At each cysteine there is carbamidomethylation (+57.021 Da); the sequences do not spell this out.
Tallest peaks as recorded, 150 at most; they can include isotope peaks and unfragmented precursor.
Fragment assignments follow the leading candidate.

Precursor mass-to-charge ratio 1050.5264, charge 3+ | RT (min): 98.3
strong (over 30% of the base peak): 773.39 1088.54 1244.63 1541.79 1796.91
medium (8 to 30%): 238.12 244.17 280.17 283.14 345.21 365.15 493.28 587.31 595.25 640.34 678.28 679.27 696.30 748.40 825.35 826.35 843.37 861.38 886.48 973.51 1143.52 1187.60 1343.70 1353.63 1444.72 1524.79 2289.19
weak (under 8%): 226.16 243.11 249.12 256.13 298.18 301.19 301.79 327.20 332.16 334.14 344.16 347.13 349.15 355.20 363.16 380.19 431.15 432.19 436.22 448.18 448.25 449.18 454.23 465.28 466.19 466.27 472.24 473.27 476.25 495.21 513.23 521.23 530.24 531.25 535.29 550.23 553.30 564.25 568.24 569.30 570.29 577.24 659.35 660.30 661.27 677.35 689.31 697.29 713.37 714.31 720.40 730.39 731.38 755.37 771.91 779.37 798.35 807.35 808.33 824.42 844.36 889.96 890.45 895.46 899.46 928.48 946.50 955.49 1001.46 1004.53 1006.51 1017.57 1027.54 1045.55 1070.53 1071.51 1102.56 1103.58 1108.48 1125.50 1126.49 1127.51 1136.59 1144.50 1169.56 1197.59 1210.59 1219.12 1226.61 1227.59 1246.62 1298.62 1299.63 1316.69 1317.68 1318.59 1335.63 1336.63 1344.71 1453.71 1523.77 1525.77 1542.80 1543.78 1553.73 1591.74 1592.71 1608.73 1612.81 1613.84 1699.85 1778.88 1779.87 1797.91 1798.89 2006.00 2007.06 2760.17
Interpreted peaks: {"226.16": "y2-H2O", "238.12": "internal PSA-H2O", "243.11": "internal NQ", "244.17": "y2", "249.12": "internal TF", "256.13": "internal PSA", "280.17": "internal LPS-H2O", "283.14": "internal PNA", "298.18": "internal LPS", "327.20": "y3-H2O", "344.16": "internal NQT", "345.21": "y3", "347.13": "b3-H2O", "355.20": "internal PTVG", "365.15": "b3", "380.19": "internal PNAP", "448.18": "b4-H2O", "454.23": "internal PSAPT", "466.19": "b4", "466.27": "internal PLPSA", "473.27": "y4", "493.28": "internal PNAPL", "530.24": "internal WNQT", "553.30": "internal PSAPTV", "569.30": "y5-H2O", "570.29": "y5-NH3", "587.31": "y5", "595.25": "b5-H2O", "696.30": "b6-H2O", "697.29": "b6-NH3", "714.31": "b6", "755.37": "y6-H2O", "773.39": "y6", "843.37": "b7-H2O", "844.36": "b7-H2O 13C", "861.38": "b7", "886.48": "y7", "889.96": "y17-H2O^2+", "890.45": "y17-NH3^2+", "946.50": "y18-H2O^2+", "973.51": "y8", "1070.53": "y9-H2O", "1071.51": "y9-NH3", "1088.54": "y9", "1125.50": "b10-H2O", "1126.49": "b10-H2O 13C", "1136.59": "y22-NH3^2+", "1143.52": "b10", "1187.60": "y10", "1226.61": "y11-H2O", "1227.59": "y11-NH3", "1244.63": "y11", "1335.63": "b12-H2O", "1336.63": "b12-H2O 13C", "1343.70": "y12", "1344.71": "y12 13C", "1353.63": "b12", "1444.72": "y13", "1523.77": "y14-H2O", "1541.79": "y14", "1542.80": "y14 13C", "1591.74": "b15-NH3", "1699.85": "y16", "1779.87": "y17-NH3", "1796.91": "y17", "1797.91": "y17 13C", "2007.06": "y19", "2289.19": "y22"}
Proposed peptides:
1. NSYTFTFPNAPLPSAPTVGVDSIWNQTPK - very strong
Error: +2.2 ppm
Explained intensity: 73%
Cleavages seen: 20 of 28
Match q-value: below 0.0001
Organism: Sordaria macrospora
Precursor neutral mass: 3148.557 Da

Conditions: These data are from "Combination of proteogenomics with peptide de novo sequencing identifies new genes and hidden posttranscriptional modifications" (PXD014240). This one is from Sordaria macrospora. Sample conditions: strain: R19027 (wild type); genotype: wild type; genome: PRJNA391581; material: mycelium; time: 7 days; medium: BMM liquid medium; method: trypsin digestion, pH 8. Peptides were produced with trypsin as the protease.